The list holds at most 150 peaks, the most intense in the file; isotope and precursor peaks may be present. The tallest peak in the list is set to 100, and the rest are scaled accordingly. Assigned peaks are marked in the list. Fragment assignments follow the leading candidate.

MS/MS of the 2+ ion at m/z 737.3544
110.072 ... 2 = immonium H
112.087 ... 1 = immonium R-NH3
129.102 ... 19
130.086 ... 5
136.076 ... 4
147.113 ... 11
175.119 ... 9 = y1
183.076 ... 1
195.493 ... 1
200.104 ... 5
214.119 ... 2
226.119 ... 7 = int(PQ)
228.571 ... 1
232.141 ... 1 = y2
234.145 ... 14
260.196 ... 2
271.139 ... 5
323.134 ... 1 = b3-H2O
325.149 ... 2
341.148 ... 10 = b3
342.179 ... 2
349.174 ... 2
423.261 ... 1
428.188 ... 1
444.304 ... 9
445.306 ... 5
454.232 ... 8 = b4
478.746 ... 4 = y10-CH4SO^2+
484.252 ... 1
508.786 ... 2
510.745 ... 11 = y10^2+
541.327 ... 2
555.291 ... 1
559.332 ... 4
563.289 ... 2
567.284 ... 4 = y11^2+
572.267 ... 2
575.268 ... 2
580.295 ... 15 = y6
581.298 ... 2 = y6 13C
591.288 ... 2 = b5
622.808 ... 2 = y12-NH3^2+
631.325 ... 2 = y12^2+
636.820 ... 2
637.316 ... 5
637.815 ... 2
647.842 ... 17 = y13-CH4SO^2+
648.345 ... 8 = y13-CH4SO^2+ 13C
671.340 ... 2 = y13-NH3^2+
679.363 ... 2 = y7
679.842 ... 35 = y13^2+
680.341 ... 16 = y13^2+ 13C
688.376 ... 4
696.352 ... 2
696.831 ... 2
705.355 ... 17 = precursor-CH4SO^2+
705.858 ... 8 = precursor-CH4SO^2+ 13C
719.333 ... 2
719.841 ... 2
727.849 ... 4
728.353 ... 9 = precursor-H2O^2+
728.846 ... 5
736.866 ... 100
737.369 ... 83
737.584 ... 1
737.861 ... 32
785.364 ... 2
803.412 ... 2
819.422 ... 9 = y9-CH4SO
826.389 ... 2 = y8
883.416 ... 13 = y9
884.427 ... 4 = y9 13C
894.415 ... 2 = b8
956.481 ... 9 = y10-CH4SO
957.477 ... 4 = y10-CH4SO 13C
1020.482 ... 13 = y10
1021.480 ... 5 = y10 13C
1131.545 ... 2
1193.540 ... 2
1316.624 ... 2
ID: DPQIHGM(+15.99)VPGGHGR
Estimated confidence: 99%
Runners-up: none
Modified residues: oxidation on M7
Formula: C61H96N22O19S
Monoisotopic mass: 1472.6943 Da
Intensity explained: 41%
Measured neutral mass: 1472.694 Da
Stretches of unproven order: P9-H12

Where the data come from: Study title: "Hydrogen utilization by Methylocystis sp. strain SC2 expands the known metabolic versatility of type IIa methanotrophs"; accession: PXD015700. This sample is of Methylocystis hydrogenophila origin. Sample conditions: strain: SC2; material: cells. Proteins were digested with trypsin. What were the spectra measured on? Q Exactive.